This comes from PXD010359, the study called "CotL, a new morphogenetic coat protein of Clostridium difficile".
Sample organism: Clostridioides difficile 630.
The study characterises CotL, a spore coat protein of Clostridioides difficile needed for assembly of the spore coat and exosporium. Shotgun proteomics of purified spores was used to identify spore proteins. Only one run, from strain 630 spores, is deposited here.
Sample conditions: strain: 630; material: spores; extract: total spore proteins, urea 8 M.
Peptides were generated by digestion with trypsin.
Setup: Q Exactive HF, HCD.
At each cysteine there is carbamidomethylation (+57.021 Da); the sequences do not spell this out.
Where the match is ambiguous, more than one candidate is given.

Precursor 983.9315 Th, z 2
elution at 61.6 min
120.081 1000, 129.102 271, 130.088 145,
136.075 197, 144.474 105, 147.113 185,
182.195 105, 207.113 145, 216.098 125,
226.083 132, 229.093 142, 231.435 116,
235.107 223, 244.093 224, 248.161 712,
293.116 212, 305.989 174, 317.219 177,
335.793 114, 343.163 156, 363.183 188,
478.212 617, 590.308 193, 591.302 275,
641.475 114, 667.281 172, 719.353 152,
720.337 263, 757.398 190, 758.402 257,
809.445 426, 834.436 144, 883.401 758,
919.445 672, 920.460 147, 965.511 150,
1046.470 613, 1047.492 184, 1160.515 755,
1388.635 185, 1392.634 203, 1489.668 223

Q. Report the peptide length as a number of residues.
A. It has 16 residues.

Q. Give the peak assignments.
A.
- 147.113: y1 +K
- 248.161: y2 +T
- 363.183: y3 +D
- 478.212: y4 +N(+0.98)
- 591.302: y5 +I
- 720.337: y6 +E
- 883.401: y7 +Y
- 1046.470: y8 +Y
- 1160.515: y9 +N
- 1388.635: y11 +DL
- 235.107: b2 +FS
- 1489.668: b12
- 129.102: y1-H2O
- 130.088: y1-NH3
- 207.113: a2
- 216.098: NE-CO internal
- 226.083: NE-H2O internal
- 244.093: NE internal
- 293.116: YE internal
- 343.163: DLN internal
- 120.081: F immonium
- 136.075: Y immonium

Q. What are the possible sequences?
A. FSNETDLNYYEIN(+0.98)DTK [99%]

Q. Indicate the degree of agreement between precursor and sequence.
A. The deviation from the calculated m/z of 983.9313 is +0.2 ppm.

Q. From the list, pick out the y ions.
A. y1, y2, y3, y4, y5, y6, y7, y8, y9 and y11.

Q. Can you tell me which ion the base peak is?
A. Assignment for m/z 120.081: F immonium, i.e. the immonium ion of phenylalanine.

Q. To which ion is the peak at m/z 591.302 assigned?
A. It is y5 at m/z 591.302: the last 5 residues (INDTK), charge 1+.